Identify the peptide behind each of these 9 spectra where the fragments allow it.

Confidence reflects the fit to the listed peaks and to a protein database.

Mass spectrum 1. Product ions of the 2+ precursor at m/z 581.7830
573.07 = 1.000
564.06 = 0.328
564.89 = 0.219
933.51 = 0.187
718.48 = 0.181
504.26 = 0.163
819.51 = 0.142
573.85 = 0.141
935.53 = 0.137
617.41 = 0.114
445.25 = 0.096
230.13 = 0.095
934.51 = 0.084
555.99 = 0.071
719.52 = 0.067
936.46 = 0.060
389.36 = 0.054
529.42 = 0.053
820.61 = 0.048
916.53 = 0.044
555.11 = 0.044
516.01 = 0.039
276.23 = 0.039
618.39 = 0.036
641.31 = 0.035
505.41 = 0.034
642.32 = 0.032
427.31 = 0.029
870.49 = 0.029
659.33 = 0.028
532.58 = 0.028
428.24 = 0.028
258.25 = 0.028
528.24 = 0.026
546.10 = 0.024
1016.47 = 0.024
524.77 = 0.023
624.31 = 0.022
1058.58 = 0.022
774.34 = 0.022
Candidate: NDNTTIDIEK - 99%
Ions assigned: 573.07 prec-18^2+; 933.51 y8; 718.48 y6; 504.26 y4; 819.51 y7; 617.41 y5; 445.25 b4; 230.13 b2; 934.51 y8 iso1; 719.52 y6 iso1; 389.36 y3; 820.61 y7 iso1; 916.53 y8-17; 276.23 y2; 618.39 y5 iso1; 641.31 b6-18; 505.41 y4 iso1; 427.31 b4-18; 870.49 b8-17; 659.33 b6; 258.25 y2-18; 528.24 b5-18; 1016.47 b9; 524.77 y9^2+; 774.34 b7

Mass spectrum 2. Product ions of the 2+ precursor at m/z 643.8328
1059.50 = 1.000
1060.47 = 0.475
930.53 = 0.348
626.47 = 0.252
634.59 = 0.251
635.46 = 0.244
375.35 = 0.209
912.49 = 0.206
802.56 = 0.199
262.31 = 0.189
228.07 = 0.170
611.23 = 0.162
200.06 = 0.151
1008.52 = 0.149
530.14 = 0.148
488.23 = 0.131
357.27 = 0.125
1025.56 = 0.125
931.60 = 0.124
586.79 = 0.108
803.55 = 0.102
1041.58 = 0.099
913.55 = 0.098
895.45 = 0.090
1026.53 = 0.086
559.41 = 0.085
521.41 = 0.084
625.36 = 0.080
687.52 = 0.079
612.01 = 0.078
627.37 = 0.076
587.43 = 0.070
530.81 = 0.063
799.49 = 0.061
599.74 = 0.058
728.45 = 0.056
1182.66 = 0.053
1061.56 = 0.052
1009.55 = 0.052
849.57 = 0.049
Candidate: NIEQDQALIDK - 99%
Ions assigned: 1059.50 y9; 1060.47 y9 iso1; 930.53 y8; 375.35 y3; 912.49 b8; 802.56 y7; 262.31 y2; 228.07 b2; 200.06 a2; 1008.52 b9-17; 488.23 y4; 357.27 b3; 1025.56 b9; 931.60 y8 iso1; 586.79 y10^2+; 803.55 y7 iso1; 1041.58 y9-18; 913.55 b8 iso1; 895.45 b8-17; 1026.53 b9 iso1; 559.41 y5; 521.41 y9-18^2+; 687.52 y6; 799.49 b7; 728.45 b6; 1009.55 b9-17 iso1

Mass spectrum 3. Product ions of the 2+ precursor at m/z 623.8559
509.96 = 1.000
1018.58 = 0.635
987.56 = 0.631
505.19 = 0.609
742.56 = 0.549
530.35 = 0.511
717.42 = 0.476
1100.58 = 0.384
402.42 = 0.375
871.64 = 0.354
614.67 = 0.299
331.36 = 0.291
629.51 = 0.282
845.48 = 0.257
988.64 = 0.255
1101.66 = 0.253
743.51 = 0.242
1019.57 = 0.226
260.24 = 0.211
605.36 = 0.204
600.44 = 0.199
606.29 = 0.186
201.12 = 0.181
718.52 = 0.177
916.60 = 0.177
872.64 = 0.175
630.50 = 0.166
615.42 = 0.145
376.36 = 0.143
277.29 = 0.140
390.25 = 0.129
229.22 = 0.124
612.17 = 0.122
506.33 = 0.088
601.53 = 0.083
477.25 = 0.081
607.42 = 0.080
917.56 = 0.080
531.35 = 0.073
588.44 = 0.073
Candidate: DIFEIVQAALK - 99%
Ions assigned: 509.96 y9^2+; 1018.58 y9; 987.56 b9; 505.19 b4; 742.56 y7; 530.35 y5; 717.42 b6; 1100.58 b10; 402.42 y4; 871.64 y8; 331.36 y3; 629.51 y6; 845.48 b7; 988.64 b9 iso1; 1101.66 b10 iso1; 743.51 y7 iso1; 1019.57 y9 iso1; 260.24 y2; 600.44 b5-18; 201.12 a2; 718.52 b6 iso1; 916.60 b8; 872.64 y8 iso1; 376.36 b3; 229.22 b2; 506.33 b4 iso1; 601.53 b5-18 iso1; 477.25 a4; 917.56 b8 iso1; 531.35 y5 iso1

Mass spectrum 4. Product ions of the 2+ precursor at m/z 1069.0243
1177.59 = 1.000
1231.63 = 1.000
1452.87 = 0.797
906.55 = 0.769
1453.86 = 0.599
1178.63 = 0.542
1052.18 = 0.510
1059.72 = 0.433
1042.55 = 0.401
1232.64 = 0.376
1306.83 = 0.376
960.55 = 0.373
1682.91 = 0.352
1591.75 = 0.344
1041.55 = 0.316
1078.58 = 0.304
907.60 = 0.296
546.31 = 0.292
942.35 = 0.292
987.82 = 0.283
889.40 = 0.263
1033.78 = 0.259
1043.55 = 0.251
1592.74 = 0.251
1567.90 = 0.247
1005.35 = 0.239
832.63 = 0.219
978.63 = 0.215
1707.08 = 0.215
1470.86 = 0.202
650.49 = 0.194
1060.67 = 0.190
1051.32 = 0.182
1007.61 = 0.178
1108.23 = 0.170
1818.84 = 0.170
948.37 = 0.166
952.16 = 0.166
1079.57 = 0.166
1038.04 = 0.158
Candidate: AGNLVDDFKVGDSSADNLTAK - 99%
Ions assigned: 1177.59 y12; 1231.63 b12; 1452.87 y14; 906.55 y9; 1453.86 y14 iso1; 1178.63 y12 iso1; 1059.72 b10; 1042.55 b10-17; 1232.64 b12 iso1; 960.55 b9; 1682.91 y16; 1591.75 b16; 1041.55 b10-18; 1078.58 y11; 907.60 y9 iso1; 546.31 y5; 942.35 b9-18; 889.40 y9-17; 1033.78 y20^2+; 1043.55 b10-17 iso1; 1592.74 b16 iso1; 1567.90 y15; 1005.35 y19^2+; 832.63 b8; 1060.67 b10 iso1; 1818.84 b18; 948.37 y18^2+; 1079.57 y11 iso1

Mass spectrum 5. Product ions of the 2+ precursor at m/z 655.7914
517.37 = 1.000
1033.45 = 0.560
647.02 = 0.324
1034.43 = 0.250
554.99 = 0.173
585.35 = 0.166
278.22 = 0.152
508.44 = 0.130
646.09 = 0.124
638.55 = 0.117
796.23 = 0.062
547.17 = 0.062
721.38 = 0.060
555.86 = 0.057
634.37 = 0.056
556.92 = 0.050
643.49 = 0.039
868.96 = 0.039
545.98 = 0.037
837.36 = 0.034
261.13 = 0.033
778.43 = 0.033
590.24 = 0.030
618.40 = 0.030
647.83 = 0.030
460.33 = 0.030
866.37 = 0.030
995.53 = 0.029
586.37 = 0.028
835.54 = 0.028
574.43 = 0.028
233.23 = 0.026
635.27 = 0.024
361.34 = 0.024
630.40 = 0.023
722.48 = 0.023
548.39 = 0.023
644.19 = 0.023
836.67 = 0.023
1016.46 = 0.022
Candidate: YNPTNSSWADR - 99%
Ions assigned: 517.37 y9^2+; 1033.45 y9; 647.02 prec-18^2+; 1034.43 y9 iso1; 278.22 b2; 508.44 y9-18^2+; 547.17 y4; 721.38 y6; 634.37 y5; 261.13 b2-17; 590.24 b5; 574.43 y10^2+; 635.27 y5 iso1; 722.48 y6 iso1; 1016.46 y9-17

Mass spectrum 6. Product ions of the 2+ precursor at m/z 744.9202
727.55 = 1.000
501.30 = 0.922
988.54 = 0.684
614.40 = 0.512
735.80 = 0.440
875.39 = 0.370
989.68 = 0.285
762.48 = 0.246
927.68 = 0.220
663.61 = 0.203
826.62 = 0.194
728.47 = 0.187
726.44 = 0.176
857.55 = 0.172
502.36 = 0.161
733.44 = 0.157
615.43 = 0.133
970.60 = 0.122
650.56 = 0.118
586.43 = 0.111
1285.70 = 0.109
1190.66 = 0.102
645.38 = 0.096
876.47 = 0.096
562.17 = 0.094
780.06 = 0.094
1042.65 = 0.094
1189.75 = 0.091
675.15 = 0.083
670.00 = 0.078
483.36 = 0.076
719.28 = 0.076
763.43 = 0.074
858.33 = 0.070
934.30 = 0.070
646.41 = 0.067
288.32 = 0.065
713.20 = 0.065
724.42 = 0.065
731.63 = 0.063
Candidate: GLEFDTVIIPSLGK - 99%
Ions assigned: 727.55 y7; 501.30 y5; 988.54 b9; 614.40 y6; 735.80 prec-18^2+; 875.39 b8; 989.68 b9 iso1; 762.48 b7; 927.68 y9; 826.62 y8; 728.47 y7 iso1; 857.55 b8-18; 502.36 y5 iso1; 615.43 y6 iso1; 970.60 b9-18; 586.43 y11-18^2+; 1285.70 b12; 645.38 b6-18; 876.47 b8 iso1; 562.17 b5; 1042.65 y10; 1189.75 y11; 483.36 y5-18; 763.43 b7 iso1

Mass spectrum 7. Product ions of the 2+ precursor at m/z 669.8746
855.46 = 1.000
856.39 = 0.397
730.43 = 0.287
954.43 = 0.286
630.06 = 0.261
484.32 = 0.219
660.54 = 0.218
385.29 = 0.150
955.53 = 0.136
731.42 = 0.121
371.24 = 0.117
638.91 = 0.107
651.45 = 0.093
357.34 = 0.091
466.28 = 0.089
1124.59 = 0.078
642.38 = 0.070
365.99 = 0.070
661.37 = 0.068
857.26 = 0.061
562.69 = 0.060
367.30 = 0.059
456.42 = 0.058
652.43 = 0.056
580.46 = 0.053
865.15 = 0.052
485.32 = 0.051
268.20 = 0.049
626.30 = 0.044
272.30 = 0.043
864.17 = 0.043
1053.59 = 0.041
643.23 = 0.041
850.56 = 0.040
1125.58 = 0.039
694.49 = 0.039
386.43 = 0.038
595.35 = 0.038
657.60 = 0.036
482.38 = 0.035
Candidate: ITAVVPYLGYSR - 99%
Ions assigned: 855.46 y7; 856.39 y7 iso1; 954.43 y8; 484.32 b5; 385.29 b4; 955.53 y8 iso1; 357.34 a4; 466.28 b5-18; 1124.59 y10; 367.30 b4-18; 456.42 a5; 485.32 b5 iso1; 268.20 b3-18; 1053.59 y9; 1125.58 y10 iso1; 386.43 b4 iso1; 595.35 y5; 482.38 y4

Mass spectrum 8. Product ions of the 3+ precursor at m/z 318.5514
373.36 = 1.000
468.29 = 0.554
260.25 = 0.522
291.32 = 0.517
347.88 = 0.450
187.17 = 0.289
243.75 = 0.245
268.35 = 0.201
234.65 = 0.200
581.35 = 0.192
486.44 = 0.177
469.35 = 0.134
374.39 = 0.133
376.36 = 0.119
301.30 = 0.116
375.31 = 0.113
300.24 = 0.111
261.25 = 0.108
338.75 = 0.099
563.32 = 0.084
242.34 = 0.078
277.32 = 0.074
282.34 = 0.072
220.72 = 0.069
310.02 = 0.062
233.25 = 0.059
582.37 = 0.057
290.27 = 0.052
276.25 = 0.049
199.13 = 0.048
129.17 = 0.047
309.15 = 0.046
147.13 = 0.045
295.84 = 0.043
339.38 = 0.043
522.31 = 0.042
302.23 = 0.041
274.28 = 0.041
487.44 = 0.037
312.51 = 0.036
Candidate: ELPKLLLK - 60%; else EKLPLLLK - 5%; else EKLPLILK - 5%; else another sequence or form - 30%
Ions assigned for the leading candidate: 373.36 y3; 468.29 b4; 260.25 y2; 291.32 b5^2+; 347.88 b6^2+; 187.17 y3^2+; 243.75 y4^2+; 234.65 b4^2+; 581.35 b5; 486.44 y4; 469.35 b4 iso1; 374.39 y3 iso1; 338.75 b6-18^2+; 582.37 b5 iso1; 129.17 y1-18; 147.13 y1; 487.44 y4 iso1

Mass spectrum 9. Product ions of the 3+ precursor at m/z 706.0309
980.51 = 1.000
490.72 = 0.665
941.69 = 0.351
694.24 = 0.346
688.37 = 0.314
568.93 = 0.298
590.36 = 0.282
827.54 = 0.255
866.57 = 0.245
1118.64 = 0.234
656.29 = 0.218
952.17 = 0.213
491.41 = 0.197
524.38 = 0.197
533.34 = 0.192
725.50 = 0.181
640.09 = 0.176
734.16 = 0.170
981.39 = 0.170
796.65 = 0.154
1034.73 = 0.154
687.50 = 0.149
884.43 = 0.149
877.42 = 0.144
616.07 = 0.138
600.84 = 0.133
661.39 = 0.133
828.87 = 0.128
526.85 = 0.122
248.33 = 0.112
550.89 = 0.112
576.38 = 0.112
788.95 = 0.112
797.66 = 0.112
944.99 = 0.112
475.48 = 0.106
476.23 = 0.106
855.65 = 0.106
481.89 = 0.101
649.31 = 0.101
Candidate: YASSITIDTLAPSFTSAATAK - 90%
Ions assigned: 980.51 y10; 490.72 y10^2+; 941.69 y19^2+; 568.93 b11^2+; 524.38 b10-18^2+; 533.34 b10^2+; 725.50 b14-18^2+; 981.39 y10 iso1; 796.65 y8; 828.87 b16^2+; 481.89 y10-18^2+; 649.31 y7

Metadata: Species in the dataset: Bathymodiolus thermophilus and Bathymodiolus azoricus. Enzyme used for proteolysis: trypsin. Low-resolution MS/MS; allow 0.5 m/z on fragment masses.